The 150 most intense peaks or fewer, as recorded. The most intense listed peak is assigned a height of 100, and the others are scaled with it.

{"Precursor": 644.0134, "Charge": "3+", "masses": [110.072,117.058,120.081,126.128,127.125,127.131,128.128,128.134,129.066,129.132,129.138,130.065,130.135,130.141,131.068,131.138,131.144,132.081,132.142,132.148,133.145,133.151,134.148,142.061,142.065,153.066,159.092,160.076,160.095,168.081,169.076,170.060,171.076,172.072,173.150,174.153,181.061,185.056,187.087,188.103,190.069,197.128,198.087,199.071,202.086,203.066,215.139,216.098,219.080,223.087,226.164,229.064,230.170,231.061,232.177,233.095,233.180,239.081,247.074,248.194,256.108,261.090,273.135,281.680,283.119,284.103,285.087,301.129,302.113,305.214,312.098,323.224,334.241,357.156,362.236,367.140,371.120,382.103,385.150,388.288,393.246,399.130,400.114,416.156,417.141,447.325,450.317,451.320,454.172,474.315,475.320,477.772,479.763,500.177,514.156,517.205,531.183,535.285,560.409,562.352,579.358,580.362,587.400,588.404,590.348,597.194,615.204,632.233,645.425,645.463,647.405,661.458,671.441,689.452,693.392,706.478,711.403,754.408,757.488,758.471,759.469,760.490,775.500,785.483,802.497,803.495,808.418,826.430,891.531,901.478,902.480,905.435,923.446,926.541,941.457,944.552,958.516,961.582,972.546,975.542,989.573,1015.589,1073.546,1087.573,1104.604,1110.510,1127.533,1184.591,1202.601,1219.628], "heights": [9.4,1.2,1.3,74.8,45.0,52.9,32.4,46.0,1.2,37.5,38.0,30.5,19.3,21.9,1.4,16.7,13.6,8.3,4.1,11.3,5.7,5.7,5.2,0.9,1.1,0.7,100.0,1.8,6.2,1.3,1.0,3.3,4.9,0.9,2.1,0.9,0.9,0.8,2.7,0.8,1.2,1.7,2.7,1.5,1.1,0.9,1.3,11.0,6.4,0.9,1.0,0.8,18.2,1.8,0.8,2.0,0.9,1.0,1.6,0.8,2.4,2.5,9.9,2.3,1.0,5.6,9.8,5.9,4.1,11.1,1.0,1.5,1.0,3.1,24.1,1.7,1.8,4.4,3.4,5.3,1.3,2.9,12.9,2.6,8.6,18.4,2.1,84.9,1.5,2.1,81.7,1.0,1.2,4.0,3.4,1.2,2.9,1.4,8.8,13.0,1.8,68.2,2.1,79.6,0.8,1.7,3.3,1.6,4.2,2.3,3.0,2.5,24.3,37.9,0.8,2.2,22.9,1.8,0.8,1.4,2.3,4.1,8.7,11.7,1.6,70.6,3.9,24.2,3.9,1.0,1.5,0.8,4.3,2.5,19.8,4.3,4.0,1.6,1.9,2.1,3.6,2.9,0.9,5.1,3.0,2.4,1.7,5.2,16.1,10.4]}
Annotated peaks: 159.092 [immonium W] | 451.320 [y1] | 475.320 [b2] | 588.404 [b3] | 126.128 [tag reporter] | 803.495 [b5] | 580.362 [y2] | 127.131 [tag reporter] | 128.134 [tag reporter] | 127.125 [tag reporter] | 129.138 [tag reporter] | 689.452 [b4] | 129.132 [tag reporter] | 128.128 [tag reporter] | 671.441 [b4-H2O] | 826.430 [y4] | 362.236 [b1] | 711.403 [y3] | 130.141 [tag reporter] | 941.457 [y5] | 130.135 [tag reporter] | 447.325 [a2] | 131.138 [tag reporter] | 1202.601 [b8-NH3] | 131.144 [tag reporter] | 562.352 [y2-H2O] | 785.483 [b5-H2O] | 132.148 [tag reporter] | 305.214 [cleaved tag] | 216.098 [internal TN] | 1219.628 [b8] | 273.135 [internal NW-CO] | 560.409 [a3] | 775.500 [a5] | 417.141 [internal WDD] | 219.080 [internal DM-CO] | 160.095 [immonium W iso1] | 301.129 [internal NW] | 133.151 [tag reporter] | 133.145 [tag reporter] | 134.148 [tag reporter] | 1087.573 [b7-NH3] | 923.446 [y5-H2O] | 302.113 [internal WD] | 132.142 [tag reporter] | 808.418 [y4-H2O] | 989.573 [b6] | 1104.604 [b7] | 531.183 [internal NWDD] | 198.087 [internal TN-H2O] | 416.156 [internal NWD] | 661.458 [a4] | 261.090 [internal ME] | 1110.510 [y6-NH3] | 281.680 [y2-H2O++] | 233.095 [internal ME-CO] | 972.546 [b6-NH3] | 231.061 [internal DD] | 197.128 [internal IT-H2O] | 1127.533 [y6] | 961.582 [a6] | 247.074 [internal DM] | 215.139 [internal IT] | 517.205 [internal TNWD] | 334.241 [a1] | 226.164 [y1++] | 203.066 [internal DD-CO] | 693.392 [y3-H2O] | 188.103 [internal TN-CO]
Proposed peptides:
- [TMTpro]-GIITNWDDMEK[TMTpro]	very high, 99%
PTMs: a TMTpro tag on the N-terminus and a TMTpro tag on K11
Precursor mass error: +1.1 ppm
Share of listed intensity explained: 84%
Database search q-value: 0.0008

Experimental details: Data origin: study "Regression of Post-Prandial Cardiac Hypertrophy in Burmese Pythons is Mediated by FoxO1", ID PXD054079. In terms of species, the sample is from Python bivittatus. The sample: material: heart ventricle tissue; mixed: pooled feeding timepoints (TMT multiplex). The enzyme used for digestion was trypsin. Instrument for these spectra: Q Exactive HF-X. Fragments with a clear isotope pattern were recalculated as singly charged ions.